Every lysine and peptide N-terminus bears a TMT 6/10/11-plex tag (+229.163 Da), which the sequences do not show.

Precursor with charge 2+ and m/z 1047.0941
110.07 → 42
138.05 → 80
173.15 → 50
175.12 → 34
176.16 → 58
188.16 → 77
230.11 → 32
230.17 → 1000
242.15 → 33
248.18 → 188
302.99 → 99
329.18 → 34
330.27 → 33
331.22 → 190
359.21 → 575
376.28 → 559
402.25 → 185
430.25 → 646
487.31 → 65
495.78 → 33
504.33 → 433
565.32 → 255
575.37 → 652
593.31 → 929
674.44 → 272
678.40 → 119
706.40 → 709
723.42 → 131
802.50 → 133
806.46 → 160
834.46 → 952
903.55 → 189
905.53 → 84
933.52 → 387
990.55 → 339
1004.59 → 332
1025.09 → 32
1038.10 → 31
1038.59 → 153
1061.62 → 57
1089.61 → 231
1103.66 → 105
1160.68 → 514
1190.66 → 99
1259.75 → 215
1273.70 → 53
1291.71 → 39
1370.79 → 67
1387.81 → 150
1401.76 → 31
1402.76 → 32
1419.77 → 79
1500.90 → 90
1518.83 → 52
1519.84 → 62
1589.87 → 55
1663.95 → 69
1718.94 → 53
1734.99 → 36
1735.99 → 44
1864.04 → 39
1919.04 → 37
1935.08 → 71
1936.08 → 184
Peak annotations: 376.28 -> y1 +K, 504.33 -> y2 +Q, 575.37 -> y3 +A, 674.44 -> y4 +V, 802.50 -> y5 +Q, 903.55 -> y6 +T, 1004.59 -> y7 +T, 1103.66 -> y8 +V, 1160.68 -> y9 +G, 1259.75 -> y10 +V, 1387.81 -> y11 +Q, 1500.90 -> y12 +L, 1663.95 -> y13 +Y, 1734.99 -> y14 +A, 359.21 -> b1 +E, 430.25 -> b2 +A, 593.31 -> b3 +Y, 706.40 -> b4 +L, 834.46 -> b5 +Q, 933.52 -> b6 +V, 990.55 -> b7 +G, 1089.61 -> b8 +V, 1190.66 -> b9 +T, 1291.71 -> b10 +T, 1419.77 -> b11 +Q, 1518.83 -> b12 +V, 1589.87 -> b13 +A, 487.31 -> y2-NH3, 1370.79 -> y11-NH3, 1273.70 -> b10-H2O, 1401.76 -> b11-H2O, 331.22 -> a1, 402.25 -> a2, 565.32 -> a3, 678.40 -> a4, 806.46 -> a5, 905.53 -> a6, 1061.62 -> a8, 1038.10 -> precursor-H2O++, 1038.59 -> precursor-NH3++, 230.11 -> internal-TQ, 242.15 -> internal-LQ, 329.18 -> internal-TQV, 230.17 -> whole tag, 1402.76 -> b11-H2O 13C, 1519.84 -> b12 13C, 1735.99 -> y14 13C
Interpretation: EAYLQVGVTTQVAQK
Confidence: confident
Other contenders: -
Modifications: only the fixed ones
Elemental formula: C88[13C]8H159N21[15N]2O28
Precursor error: -9.4 ppm
Matched intensity: 90%
Cleavages seen: 14 of 14
Source protein: Carboxylic ester hydrolase (LOC100051065, A0A3Q2LAR7)
Location: 522-536
Residues whose order the peaks leave open: none

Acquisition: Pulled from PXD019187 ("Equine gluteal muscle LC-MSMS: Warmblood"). Taxon: Equus caballus. The sample: strain: Warmblood; material: gluteus medius muscle; mixed groups: myofibrillar myopathy and control horses in one TMT10 set; extract: RIPA buffer protein extract, tryptic peptides. Cleavage enzyme: trypsin. The spectra were recorded on Q Exactive HF.